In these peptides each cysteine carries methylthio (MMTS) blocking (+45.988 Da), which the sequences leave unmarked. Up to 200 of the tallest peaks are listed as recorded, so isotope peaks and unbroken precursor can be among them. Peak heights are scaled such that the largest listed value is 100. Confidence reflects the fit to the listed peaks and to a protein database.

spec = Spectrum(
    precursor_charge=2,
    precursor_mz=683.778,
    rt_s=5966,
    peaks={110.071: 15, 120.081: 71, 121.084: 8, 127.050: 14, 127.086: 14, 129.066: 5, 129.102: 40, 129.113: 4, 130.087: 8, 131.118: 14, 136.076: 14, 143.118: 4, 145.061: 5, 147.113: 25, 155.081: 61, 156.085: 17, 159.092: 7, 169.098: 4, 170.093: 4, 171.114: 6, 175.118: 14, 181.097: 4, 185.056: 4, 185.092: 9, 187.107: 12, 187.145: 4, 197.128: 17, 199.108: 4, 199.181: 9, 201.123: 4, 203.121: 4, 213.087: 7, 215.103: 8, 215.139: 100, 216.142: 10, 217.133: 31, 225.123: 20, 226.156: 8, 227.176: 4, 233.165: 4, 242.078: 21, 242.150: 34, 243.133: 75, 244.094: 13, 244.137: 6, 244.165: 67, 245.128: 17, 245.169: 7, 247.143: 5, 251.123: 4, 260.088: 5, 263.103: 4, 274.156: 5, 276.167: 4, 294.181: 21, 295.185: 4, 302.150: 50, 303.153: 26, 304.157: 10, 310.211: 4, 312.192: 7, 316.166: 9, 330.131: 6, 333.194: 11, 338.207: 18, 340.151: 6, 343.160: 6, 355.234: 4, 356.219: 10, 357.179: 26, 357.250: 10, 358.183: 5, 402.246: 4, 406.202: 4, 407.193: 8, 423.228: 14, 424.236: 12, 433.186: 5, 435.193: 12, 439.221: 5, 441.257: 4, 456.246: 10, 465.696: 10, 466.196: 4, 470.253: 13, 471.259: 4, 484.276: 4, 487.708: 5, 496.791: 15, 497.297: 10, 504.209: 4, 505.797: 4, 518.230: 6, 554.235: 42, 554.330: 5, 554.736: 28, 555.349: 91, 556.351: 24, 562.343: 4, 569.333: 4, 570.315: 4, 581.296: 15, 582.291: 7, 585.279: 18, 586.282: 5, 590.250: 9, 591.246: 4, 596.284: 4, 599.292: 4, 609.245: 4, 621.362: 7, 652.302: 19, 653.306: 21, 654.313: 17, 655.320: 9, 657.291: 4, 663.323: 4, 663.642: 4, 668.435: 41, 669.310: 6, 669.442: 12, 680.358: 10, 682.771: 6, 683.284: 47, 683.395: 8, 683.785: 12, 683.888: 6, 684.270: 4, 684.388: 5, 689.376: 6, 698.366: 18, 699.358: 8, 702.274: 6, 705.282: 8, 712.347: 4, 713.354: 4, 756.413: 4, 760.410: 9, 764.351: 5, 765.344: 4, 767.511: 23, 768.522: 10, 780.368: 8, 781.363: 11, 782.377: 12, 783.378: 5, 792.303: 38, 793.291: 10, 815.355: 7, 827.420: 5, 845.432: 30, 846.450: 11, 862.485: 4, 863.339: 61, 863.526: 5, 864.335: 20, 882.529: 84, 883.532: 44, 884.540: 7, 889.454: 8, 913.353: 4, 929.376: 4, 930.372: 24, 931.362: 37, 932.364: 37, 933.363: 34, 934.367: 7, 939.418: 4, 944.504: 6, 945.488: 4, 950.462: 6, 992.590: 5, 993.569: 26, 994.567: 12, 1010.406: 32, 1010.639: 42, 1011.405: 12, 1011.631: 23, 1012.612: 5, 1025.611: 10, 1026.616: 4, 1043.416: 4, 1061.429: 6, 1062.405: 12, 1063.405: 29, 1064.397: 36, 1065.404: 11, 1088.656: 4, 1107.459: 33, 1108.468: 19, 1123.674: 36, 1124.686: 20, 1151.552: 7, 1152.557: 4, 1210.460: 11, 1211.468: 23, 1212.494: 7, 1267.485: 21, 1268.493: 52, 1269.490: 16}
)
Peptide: GSDPFASDCFFK
Confidence: confident, 99%
Formula: C61H83N13O19S2; Share of listed intensity explained: 18%; Backbone bonds with an ion: 10 of 11; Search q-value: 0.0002; Protein match: Epidermal growth factor receptor pathway substrate 15 (Eps15, A0A8I5YC99); Residues whose order the peaks leave open: G1-S2
Fragment annotation:
147.113  y1
294.181  y2
441.257  y3
590.250  y4
705.282  y5
792.303  y6
863.339  y7
1010.406  y8
1107.459  y9
554.235  y9 2+
145.061  b2
260.088  b3
504.209  b5
129.102  y1-H2O
130.087  y1-NH3
127.050  b2-H2O
242.078  b3-H2O
120.081  Imm-F
121.084  Imm-F 13C
295.185  y2 13C
554.736  y9 2+ 13C
864.335  y7 13C
1011.405  y8 13C
1108.468  y9 13C
Likely co-fragmented peptide: EILQDVLPTLPK (2+, m/z 683.41): b2 243.133, y2 244.165, b3 356.219, y3 357.250, b4 484.276, y5 555.349, y6 668.435, b6 698.366, y8 882.529, y10 1123.674

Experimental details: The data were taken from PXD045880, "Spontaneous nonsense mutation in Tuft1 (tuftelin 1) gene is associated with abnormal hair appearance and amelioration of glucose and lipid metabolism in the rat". This sample is of Rattus norvegicus origin. Liver powder solubilised in 1% SDS, reduced with TCEP, alkylated with MMTS, SP4 cleanup, Lys-C/trypsin digestion, C18 desalting; 50 cm C18 nanoLC, 120 min gradient, Orbitrap Exploris 480 DDA with FAIMS (-40/-60 V). Experimental condition: strain: BXH6 recombinant inbred; material: liver; genotype: Tuft1 nonsense mutant. Digestion protease: trypsin. Acquisition: HCD on Orbitrap Exploris 480.